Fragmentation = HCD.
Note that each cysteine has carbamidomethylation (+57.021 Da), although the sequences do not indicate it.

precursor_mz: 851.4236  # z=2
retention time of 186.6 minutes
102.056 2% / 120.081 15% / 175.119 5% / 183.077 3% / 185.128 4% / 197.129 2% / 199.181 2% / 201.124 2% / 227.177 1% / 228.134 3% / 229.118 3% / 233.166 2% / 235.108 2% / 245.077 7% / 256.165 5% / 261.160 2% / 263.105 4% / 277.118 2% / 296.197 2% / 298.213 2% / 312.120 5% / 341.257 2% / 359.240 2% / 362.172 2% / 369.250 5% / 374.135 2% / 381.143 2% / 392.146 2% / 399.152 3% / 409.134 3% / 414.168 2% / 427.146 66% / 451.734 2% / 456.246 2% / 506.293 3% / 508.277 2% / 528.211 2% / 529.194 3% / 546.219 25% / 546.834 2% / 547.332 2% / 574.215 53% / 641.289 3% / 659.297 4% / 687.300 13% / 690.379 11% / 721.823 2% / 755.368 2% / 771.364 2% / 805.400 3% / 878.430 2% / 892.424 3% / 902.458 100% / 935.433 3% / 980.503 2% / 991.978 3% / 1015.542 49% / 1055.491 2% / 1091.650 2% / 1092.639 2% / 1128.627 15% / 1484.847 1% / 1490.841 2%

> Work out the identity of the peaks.
| m/z | ion |
|---|---|
| 902.46 | y(8) |
| 427.15 | b(4) |
| 574.22 | b(5) |
| 1015.54 | y(9) |
| 546.22 | a(5) |
| 1128.63 | y(10) |
| 120.08 | imm F |
| 687.30 | b(6) |
| 690.38 | y(6) |
| 245.08 | ED internal |
| 312.12 | b(3) |
| 175.12 | y(1) |
| 185.13 | AL internal |
| 263.11 | DF internal |
| 805.40 | y(7) |
| 409.13 | b(4)-H2O |
| 399.15 | a(4) |
| 183.08 | b(2) |
| 392.15 | EDF internal |
| 359.24 | y(3) |
| 508.28 | y(9)²⁺ |
| 261.16 | FI internal |
| 199.18 | IL-CO internal |
| 235.11 | DF-CO internal |
| 451.73 | y(8)²⁺ |
| 374.14 | EDF-H2O internal |
| 233.17 | FI-CO internal |
| 102.06 | imm E |
| 227.18 | IL internal |

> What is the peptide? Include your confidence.
(pyro)-QAEDFILPDTTEALR
Match confidence: confident, 99%